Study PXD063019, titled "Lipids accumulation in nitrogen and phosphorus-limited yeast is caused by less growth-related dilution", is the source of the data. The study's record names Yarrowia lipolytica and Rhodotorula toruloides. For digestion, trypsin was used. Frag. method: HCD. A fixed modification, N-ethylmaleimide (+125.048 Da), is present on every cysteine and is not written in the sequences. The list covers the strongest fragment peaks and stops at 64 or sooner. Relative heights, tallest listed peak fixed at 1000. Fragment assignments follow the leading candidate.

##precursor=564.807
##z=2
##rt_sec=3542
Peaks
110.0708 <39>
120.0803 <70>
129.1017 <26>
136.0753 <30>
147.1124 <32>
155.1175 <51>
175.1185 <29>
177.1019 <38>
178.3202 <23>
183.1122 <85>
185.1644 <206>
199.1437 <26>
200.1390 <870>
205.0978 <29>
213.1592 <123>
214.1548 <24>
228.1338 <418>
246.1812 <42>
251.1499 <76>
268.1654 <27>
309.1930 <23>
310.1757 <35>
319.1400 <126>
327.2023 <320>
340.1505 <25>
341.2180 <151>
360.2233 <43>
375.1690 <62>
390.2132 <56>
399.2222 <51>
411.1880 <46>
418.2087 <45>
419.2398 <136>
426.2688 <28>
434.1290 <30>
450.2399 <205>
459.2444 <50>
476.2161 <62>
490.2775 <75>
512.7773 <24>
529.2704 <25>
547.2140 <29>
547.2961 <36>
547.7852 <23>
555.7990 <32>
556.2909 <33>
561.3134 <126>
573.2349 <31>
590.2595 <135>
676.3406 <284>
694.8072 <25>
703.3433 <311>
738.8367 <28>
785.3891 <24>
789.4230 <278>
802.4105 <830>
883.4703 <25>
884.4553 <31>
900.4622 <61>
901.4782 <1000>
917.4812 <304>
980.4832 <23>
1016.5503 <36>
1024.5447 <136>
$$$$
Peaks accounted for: 147.1124 (y1 +K) | 375.1690 (y2 +C) | 476.2161 (y3 +T) | 590.2595 (y4 +N) | 703.3433 (y5 +L) | 802.4105 (y6 +V) | 901.4782 (y7 +V) | 228.1338 (b2 +NL) | 327.2023 (b3 +V) | 426.2688 (b4 +V) | 129.1017 (y1-H2O) | 573.2349 (y4-NH3) | 785.3891 (y6-NH3) | 883.4703 (y7-H2O) | 884.4553 (y7-NH3) | 309.1930 (b3-H2O) | 310.1757 (b3-NH3) | 200.1390 (a2) | 555.7990 (p-H2O(2+)) | 556.2909 (p-NH3(2+)) | 185.1644 (internal LV-CO) | 199.1437 (internal VV) | 213.1592 (internal LV)
Ranking: {"NLVVLNTCK": 0.99}
PTMs: only the fixed ones | Chemical formula: C49H85N13O15S | Calculated mass: 1127.6009 Da | Matched intensity: 61% | Bonds covered: 7 of 8 | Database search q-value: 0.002 | Neutral mass: 1127.599 Da | Termini: one end was not made by the enzyme